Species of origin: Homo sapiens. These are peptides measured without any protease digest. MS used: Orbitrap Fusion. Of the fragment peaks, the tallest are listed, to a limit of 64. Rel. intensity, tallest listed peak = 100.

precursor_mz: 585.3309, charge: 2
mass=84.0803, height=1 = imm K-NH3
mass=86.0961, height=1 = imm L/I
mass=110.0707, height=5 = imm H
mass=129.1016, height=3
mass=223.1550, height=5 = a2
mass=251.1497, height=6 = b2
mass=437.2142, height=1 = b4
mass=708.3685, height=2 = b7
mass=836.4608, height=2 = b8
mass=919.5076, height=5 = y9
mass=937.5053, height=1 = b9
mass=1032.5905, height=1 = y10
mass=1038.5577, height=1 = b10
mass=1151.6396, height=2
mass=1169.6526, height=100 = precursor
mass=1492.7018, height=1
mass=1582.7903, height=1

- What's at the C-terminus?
  L/I, that is, leucine or isoleucine.

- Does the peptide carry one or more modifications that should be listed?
  No, none.

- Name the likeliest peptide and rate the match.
  HLGEIGTKTTL
Assignment confidence: almost certain, 99%

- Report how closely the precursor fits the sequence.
  Calculation gives m/z 585.3299, hence an error of +1.8 ppm.

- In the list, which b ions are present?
  b2, b4, b7, b8, b9 and b10.